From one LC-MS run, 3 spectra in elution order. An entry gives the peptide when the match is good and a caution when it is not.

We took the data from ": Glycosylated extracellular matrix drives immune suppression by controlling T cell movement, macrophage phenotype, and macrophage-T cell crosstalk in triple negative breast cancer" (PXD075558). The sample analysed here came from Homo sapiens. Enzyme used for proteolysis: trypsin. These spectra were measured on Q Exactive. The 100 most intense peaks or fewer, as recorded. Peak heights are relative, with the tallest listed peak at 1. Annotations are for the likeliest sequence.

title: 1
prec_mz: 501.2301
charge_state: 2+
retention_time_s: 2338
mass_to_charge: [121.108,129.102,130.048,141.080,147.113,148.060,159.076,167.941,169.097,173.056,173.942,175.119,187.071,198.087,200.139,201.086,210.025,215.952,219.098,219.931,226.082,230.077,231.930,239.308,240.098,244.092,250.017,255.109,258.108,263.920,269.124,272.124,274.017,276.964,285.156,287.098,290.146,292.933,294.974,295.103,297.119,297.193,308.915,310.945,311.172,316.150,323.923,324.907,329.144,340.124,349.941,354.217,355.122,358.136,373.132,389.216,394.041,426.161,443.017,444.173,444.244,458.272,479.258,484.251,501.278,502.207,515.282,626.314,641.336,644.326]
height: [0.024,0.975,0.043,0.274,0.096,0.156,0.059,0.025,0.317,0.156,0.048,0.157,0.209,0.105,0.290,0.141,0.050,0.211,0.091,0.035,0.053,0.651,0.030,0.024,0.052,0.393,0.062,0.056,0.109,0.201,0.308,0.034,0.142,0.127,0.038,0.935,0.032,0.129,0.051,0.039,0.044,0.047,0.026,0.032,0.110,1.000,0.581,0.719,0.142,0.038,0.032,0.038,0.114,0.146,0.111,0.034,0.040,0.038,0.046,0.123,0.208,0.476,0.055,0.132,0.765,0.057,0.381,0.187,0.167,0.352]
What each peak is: y1-H2O = 130.05; y1 = 148.06; y2-H2O = 201.09; y2 = 219.10; b2 = 230.08; internal GAE-H2O = 240.10; internal DGA = 244.09; internal GAE = 258.11; internal AEA = 272.12; b3 = 287.10; internal AKP = 297.19; y3 = 316.15; internal GAEA = 329.14; b4-H2O = 340.12; b4 = 358.14; y4 = 444.24; y5 = 515.28; y6-H2O = 626.31; y6 = 644.33
Sequence: [Carbamyl]-ADGAEAKPAE
P(correct): 0.85
Elemental formula: C40H64N12O18
Calculated mass: 1000.4462 Da
Precursor mass error: -0.5 ppm
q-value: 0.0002

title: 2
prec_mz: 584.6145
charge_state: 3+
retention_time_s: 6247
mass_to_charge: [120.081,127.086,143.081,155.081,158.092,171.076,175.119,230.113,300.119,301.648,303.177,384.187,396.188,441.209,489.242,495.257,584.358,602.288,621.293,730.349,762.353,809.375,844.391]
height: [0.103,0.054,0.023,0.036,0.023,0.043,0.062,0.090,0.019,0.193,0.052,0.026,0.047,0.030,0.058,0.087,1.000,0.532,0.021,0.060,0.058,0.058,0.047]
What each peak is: a2 = 127.09; internal P[Oxidation]G-CO = 143.08; b2 = 155.08; y1-NH3 = 158.09; internal P[Oxidation]G = 171.08; y1 = 175.12; internal P[Oxidation]GE = 300.12; y6^2+ = 301.65; y3 = 303.18; internal P[Oxidation]GVN = 384.19; b5 = 396.19; internal P[Oxidation]GVNG = 441.21; y5 = 489.24; b6 = 495.26; y6 = 602.29; b8-H2O = 621.29; y8 = 730.35; b10 = 809.38; y9 = 844.39
Sequence: GPP[Oxidation]GAVGSP[Oxidation]GVNGAP[Oxidation]GEAGR
P(correct): 0.35

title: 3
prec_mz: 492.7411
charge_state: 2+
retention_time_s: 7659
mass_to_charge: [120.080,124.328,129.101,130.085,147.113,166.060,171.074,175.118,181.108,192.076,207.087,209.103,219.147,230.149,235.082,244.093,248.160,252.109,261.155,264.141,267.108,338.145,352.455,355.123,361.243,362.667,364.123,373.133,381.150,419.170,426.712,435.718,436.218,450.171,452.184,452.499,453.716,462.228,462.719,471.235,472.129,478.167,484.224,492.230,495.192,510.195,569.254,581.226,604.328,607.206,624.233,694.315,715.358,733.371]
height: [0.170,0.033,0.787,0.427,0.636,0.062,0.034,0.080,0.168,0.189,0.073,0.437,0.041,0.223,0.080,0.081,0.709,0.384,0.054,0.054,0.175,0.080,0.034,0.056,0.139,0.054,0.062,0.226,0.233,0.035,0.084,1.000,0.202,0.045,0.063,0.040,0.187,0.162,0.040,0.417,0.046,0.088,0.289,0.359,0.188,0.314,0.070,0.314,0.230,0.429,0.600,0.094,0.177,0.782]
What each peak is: y1-H2O = 129.10; y1-NH3 = 130.09; y1 = 147.11; y2-H2O = 230.15; internal EN = 244.09; y2 = 248.16; b2 = 252.11; internal HE = 267.11; internal ENE-H2O = 355.12; y3 = 361.24; internal ENE = 373.13; b3 = 381.15; y7-H2O^2+ = 426.71; y7^2+ = 435.72; y7^2+ isotope = 436.22; b4-NH3 = 478.17; precursor-NH3^2+ = 484.22; b4 = 495.19; internal HENE = 510.20; y5 = 604.33; b5-NH3 = 607.21; b5 = 624.23; y6-H2O = 715.36; y6 = 733.37
Sequence: [Carbamyl]-AHENEITK
P(correct): 0.90
Elemental formula: C40H65N13O16
Calculated mass: 983.4672 Da
Precursor mass error: +0.4 ppm
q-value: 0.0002